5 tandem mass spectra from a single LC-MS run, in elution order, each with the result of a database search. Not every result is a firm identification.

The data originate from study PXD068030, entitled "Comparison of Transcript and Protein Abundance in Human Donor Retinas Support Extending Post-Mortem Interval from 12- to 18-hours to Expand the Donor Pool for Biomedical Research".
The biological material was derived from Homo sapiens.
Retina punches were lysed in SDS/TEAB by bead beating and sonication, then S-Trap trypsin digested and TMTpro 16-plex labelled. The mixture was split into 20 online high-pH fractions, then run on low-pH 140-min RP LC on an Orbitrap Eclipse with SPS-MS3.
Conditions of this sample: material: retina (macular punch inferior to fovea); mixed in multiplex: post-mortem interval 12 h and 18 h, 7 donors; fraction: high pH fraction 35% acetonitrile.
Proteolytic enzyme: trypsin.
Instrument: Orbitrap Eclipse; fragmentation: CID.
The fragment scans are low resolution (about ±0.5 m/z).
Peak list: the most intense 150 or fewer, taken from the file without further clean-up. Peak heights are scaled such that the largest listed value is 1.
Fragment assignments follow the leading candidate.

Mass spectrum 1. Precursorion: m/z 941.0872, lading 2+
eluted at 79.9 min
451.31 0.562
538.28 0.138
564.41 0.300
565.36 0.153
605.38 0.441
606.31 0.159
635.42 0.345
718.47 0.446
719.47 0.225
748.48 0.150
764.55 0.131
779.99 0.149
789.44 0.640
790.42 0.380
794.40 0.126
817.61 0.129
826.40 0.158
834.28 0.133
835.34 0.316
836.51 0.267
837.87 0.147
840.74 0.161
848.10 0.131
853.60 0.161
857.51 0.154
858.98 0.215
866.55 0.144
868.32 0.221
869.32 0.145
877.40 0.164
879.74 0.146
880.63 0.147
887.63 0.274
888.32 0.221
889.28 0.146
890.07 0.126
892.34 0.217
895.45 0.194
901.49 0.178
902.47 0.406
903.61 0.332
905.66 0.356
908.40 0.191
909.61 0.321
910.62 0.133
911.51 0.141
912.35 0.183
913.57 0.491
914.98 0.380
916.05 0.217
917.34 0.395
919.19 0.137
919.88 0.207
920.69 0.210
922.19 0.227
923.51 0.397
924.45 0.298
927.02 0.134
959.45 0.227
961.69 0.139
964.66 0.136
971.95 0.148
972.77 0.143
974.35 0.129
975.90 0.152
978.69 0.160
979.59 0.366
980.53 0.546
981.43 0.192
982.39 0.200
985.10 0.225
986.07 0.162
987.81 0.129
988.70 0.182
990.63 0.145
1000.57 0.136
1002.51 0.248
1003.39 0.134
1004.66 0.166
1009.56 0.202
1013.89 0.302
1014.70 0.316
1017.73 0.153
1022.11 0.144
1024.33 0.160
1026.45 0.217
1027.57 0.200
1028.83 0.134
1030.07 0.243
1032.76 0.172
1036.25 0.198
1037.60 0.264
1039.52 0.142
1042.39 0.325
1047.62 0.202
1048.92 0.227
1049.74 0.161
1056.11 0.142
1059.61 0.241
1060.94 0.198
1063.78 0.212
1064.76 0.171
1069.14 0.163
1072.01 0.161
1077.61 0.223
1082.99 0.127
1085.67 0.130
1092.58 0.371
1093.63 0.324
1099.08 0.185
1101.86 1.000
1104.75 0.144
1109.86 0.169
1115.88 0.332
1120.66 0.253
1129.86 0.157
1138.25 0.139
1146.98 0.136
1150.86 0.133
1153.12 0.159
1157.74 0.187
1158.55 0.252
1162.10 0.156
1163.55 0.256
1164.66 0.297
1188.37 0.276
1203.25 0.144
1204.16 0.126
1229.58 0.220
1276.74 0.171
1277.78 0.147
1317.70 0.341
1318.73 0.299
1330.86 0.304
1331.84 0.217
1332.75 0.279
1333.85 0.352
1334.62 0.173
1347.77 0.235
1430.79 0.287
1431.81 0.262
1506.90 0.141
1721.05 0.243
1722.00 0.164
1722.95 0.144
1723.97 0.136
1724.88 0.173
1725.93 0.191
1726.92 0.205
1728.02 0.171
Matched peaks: 451.31: y1; 564.41: y2; 635.42: y3; 748.48: y4; 979.59: y7; 1092.58: y8; 1276.74: y10; 1347.77: y11; 605.38: b4; 718.47: b5; 789.44: b6; 902.47: b7; 1317.70: b12; 1430.79: b13; 606.31: b4 13C; 719.47: b5 13C; 790.42: b6 13C; 1093.63: y8 13C; 1277.78: y10 13C; 1318.73: b12 13C; 1431.81: b13 13C
Putative peptide: [TMTpro]-ASAALALGSSLALK[TMTpro], 0.99
Theoretical neutral mass: 1880.1592 Da | Backbone bonds with an ion: 9 of 13 | Protein: Synaptic vesicle glycoprotein 2A (SV2A, Q7L0J3) | Residues: 719-732 | Taxon: Homo sapiens

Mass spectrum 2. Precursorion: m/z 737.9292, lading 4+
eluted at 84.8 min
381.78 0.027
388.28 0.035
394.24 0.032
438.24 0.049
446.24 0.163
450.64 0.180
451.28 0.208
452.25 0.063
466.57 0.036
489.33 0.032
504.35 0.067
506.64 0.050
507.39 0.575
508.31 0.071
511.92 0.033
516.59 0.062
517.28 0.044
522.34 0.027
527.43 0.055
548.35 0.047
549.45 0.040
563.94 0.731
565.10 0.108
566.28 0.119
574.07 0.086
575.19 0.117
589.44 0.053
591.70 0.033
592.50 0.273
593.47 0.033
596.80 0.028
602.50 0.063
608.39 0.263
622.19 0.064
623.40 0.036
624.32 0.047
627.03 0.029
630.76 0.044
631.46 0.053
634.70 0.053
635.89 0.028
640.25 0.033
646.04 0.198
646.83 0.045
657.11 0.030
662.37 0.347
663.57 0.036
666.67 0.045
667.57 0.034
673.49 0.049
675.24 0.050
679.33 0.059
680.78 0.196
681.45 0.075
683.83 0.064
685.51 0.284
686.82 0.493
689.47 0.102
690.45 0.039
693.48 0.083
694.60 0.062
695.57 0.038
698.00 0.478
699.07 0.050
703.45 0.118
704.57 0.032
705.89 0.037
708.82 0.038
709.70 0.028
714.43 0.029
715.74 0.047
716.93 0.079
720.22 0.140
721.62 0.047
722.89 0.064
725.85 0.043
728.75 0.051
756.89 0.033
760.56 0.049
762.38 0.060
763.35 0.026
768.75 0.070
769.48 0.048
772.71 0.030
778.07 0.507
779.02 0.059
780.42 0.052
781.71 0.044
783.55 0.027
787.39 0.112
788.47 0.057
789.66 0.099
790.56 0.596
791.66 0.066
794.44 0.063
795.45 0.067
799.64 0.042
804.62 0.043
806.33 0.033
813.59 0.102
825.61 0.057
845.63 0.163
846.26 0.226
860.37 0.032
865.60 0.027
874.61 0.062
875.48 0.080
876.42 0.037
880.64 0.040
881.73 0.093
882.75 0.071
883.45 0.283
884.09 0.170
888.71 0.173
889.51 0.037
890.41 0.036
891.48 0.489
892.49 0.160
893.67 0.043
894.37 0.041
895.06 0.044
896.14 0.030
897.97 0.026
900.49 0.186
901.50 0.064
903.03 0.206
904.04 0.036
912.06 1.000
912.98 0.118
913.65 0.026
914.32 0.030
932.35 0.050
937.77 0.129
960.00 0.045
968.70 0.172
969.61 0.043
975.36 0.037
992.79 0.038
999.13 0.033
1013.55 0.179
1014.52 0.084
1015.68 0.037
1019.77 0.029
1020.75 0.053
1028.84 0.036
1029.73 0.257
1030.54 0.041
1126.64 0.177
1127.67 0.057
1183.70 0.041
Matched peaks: 451.28: y1; 566.28: y2; 794.44: y4; 891.48: y5; 446.24: y5^2; 698.00: y7^2; 790.56: y9^2; 883.45: y11^2; 912.06: y12^2; 608.39: y12^3; 968.70: y13^2; 646.04: y13^3; 624.32: b3; 787.39: b4; 900.49: b5; 1013.55: b6; 507.39: b6^2; 1126.64: b7; 563.94: b7^2; 1183.70: b8; 592.50: b8^2; 685.51: b10^2; 778.07: b12^2; 813.59: b13^2; 1029.73: b14^2; 903.03: y12-H2O^2; 662.37: y6^2 or y3-NH3; 452.25: y1 13C; 788.47: b4 13C; 892.49: y5 13C; 901.50: b5 13C; 1014.52: b6 13C; 1127.67: b7 13C
Putative peptide: [TMTpro]-ATFYLLIGN[Deamidated]ANAAK[TMTpro]PDLDK[TMTpro], 0.90
Theoretical neutral mass: 2947.6840 Da | Backbone bonds with an ion: 13 of 18 | Protein: Mitochondrial import receptor subunit TOM70 (TOMM70, O94826) | Residues: 336-354 | Taxon: Homo sapiens

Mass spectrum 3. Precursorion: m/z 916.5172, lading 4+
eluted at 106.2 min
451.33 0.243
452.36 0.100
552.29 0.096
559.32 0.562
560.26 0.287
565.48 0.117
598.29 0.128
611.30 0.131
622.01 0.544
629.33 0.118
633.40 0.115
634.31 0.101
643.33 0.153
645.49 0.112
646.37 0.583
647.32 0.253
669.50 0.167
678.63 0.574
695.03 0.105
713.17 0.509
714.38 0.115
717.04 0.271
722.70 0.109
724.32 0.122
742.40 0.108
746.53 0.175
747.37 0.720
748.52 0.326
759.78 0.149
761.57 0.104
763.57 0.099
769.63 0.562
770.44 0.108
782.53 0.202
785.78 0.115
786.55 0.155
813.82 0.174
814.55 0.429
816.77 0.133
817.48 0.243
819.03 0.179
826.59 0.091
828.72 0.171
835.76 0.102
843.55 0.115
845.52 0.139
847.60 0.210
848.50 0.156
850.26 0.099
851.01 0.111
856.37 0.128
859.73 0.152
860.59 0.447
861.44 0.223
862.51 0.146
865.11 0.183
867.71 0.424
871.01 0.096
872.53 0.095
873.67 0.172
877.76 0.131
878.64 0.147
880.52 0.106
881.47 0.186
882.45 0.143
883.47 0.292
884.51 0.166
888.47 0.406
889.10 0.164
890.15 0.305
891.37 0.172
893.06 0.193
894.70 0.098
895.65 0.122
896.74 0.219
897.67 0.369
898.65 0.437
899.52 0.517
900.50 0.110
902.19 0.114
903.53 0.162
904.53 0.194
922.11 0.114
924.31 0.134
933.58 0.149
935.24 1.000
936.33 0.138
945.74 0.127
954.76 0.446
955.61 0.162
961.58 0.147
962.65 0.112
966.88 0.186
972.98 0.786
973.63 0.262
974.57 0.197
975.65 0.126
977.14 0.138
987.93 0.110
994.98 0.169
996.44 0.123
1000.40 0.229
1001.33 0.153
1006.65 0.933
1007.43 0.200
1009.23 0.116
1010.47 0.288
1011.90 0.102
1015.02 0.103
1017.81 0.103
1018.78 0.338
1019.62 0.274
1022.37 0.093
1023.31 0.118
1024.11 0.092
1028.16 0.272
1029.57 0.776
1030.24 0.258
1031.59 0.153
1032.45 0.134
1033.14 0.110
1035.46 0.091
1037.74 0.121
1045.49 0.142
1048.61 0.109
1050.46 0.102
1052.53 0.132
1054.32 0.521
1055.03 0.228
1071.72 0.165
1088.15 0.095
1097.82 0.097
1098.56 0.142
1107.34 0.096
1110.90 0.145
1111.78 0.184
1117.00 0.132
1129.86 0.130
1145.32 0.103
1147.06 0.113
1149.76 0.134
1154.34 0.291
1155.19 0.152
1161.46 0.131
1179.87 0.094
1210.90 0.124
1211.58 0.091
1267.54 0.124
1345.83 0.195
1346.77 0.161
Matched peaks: 559.32: y5; 646.37: y6; 747.37: y7; 860.59: y8; 973.63: y9; 954.76: y19^2; 1018.78: y20^2; 1054.32: y21^2; 1110.90: y22^2; 1154.34: y23^2; 1210.90: y24^2; 972.98: y29^3; 633.40: b4; 746.53: b5; 847.60: b6; 904.53: b7; 647.32: y6 13C; 748.52: y7 13C; 861.44: y8 13C; 974.57: y9 13C
Putative peptide: [TMTpro]-SLGALTGPQLLSLAQSPAGSHVLDAILTSPSVTR via the M+1 peak, 0.85
Theoretical neutral mass: 3661.0375 Da | Backbone bonds with an ion: 15 of 33 | Protein: Nucleolar protein 9 (NOP9, Q86U38) | Residues: 505-538 | Taxon: Homo sapiens

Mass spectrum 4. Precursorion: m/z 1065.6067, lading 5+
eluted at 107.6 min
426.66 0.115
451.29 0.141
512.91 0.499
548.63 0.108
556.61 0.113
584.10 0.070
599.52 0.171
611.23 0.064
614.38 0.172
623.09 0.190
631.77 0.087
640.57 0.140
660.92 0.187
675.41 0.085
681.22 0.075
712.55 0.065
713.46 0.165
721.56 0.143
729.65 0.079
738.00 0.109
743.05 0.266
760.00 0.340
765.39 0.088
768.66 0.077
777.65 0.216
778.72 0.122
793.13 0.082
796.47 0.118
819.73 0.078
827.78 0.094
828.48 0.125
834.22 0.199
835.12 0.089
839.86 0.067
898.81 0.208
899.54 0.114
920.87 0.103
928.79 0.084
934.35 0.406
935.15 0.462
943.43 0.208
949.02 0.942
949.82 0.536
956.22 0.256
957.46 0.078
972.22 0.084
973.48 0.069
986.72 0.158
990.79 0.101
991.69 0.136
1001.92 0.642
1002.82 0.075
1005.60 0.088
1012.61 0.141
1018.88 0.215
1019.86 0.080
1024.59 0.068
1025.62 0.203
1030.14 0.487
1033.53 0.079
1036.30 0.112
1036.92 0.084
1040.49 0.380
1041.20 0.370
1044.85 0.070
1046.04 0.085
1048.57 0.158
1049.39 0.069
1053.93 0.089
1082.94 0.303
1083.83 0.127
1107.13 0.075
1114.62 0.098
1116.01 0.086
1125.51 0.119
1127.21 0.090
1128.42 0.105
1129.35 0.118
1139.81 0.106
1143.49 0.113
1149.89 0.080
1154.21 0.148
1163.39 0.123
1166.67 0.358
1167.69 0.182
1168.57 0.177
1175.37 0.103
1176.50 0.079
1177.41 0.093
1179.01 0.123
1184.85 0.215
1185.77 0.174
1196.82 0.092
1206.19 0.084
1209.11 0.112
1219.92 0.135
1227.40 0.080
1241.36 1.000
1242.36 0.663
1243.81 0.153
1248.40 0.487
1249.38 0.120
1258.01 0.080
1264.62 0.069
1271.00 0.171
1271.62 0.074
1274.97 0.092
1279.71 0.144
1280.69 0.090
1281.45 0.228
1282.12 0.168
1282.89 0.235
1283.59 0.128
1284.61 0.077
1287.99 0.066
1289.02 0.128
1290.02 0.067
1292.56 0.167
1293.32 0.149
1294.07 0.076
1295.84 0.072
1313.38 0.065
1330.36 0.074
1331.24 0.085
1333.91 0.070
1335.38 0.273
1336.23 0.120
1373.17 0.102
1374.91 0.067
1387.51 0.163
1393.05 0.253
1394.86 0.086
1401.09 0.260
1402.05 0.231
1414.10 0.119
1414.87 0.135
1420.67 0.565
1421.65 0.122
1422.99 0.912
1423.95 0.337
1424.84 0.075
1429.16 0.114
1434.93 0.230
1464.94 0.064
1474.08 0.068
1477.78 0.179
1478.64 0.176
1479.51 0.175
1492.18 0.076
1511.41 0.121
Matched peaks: 451.29: y1; 614.38: y2; 713.46: y3; 828.48: y4; 1166.67: y7; 1279.71: y8; 1024.59: b4; 512.91: b4^2; 721.56: b9^2; 1082.94: b25^3; 1167.69: y7 13C; 1280.69: y8 13C
Putative peptide: [TMTpro]-K[TMTpro]DGN[Deamidated]ASGTTLLEALDC[Carbamidomethyl]ILPPTRPTDK[TMTpro]PLRLPLQDVYK[TMTpro], 0.95
Theoretical neutral mass: 5323.0008 Da | Backbone bonds with an ion: 9 of 36

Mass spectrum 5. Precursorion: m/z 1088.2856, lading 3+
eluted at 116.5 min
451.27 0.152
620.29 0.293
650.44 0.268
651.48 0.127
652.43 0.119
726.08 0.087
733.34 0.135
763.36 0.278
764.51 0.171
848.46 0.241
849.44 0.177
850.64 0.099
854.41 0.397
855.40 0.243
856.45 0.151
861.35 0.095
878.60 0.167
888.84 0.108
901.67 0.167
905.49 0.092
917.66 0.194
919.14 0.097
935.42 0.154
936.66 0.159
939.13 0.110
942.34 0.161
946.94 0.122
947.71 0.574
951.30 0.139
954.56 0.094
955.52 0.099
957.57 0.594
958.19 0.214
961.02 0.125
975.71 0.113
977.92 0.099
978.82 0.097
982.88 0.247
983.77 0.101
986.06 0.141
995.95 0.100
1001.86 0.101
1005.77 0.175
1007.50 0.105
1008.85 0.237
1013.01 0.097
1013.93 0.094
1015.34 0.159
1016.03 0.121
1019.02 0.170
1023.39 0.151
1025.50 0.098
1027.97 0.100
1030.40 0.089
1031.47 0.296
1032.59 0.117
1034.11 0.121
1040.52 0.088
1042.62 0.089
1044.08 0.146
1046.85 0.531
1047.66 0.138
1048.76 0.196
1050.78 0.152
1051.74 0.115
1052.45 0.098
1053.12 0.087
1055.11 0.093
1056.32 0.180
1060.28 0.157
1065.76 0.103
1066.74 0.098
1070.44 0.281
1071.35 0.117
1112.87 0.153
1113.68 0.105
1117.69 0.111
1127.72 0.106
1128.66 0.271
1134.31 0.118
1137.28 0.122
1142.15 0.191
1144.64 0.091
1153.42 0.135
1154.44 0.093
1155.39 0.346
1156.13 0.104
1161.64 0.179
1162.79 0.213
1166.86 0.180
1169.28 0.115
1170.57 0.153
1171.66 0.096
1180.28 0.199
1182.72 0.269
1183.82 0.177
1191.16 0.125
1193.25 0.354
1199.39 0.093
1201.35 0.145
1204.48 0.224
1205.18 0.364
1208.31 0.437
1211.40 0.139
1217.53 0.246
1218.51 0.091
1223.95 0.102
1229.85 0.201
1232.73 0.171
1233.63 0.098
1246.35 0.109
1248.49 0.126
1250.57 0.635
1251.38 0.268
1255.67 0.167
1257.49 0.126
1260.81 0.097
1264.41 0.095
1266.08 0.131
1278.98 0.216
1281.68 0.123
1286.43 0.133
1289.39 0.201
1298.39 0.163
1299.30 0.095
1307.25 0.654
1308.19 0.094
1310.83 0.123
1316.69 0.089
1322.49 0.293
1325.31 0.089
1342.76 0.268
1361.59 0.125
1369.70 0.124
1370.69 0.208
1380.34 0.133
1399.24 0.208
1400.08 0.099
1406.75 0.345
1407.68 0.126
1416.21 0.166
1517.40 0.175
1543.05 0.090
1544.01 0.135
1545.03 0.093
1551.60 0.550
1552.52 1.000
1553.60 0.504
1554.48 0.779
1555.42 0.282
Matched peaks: 451.27: y1; 650.44: y3; 763.36: y4; 878.60: y5; 1007.50: y6; 1170.57: y7; 1370.69: y9; 1016.03: y12^2; 1208.31: y16^2; 620.29: b3; 733.34: b4; 848.46: b5; 935.42: b6; 1161.64: b8; 1232.73: b9; 1361.59: b10; 1046.85: b14^2; 1128.66: b15^2; 1193.25: b16^2; 1250.57: b17^2; 1307.25: b18^2; 1342.76: b19^2; 1406.75: b20^2; 651.48: y3 13C; 764.51: y4 13C; 1171.66: y7 13C; 1233.63: b9 13C
Putative peptide: [TMTpro]-SLDLDSIIAEVK[TMTpro]AQ[Deamidated]YEDIAQK[TMTpro], 0.60